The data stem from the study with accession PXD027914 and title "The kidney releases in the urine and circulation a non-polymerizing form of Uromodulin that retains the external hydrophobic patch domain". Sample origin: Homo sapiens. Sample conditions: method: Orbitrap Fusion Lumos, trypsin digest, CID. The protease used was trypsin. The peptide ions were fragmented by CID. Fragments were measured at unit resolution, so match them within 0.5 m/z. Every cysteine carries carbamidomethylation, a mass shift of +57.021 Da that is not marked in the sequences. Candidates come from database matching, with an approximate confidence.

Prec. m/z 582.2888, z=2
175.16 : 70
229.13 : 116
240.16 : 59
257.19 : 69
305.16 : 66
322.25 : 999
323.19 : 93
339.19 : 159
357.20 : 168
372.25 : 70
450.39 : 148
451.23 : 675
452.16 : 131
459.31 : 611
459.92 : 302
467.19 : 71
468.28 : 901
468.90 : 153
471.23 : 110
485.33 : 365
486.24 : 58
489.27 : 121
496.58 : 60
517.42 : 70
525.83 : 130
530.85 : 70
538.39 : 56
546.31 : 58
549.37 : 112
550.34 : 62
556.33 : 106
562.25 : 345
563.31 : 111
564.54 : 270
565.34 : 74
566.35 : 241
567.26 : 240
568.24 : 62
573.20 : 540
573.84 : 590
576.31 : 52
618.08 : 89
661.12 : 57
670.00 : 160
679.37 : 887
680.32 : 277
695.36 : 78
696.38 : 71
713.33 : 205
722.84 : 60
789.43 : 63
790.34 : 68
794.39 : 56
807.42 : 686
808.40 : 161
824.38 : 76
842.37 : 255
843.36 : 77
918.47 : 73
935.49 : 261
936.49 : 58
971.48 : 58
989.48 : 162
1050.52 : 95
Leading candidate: LDQQVEEFR - confident, 99%
Elemental formula: C50H78N14O18
Matched intensity: 65%
Fragment annotation:
175.16: y1
229.13: b2
305.16: y2-17
322.25: y2
339.19: b3-18
357.20: b3
451.23: y3
452.16: y3 M+1
467.19: b4-18
468.28: y7^2 or b4-17
485.33: b4
486.24: b4 M+1
525.83: y8^2
556.33: a5
566.35: b5-18
573.20: precursor-18^2
679.37: y5
680.32: y5 M+1
695.36: b6-18
713.33: b6
789.43: y6-18
790.34: y6-17
807.42: y6
808.40: y6 M+1
824.38: b7-18
842.37: b7
843.36: b7 M+1
918.47: y7-17
935.49: y7
936.49: y7 M+1
971.48: b8-18
989.48: b8
1050.52: y8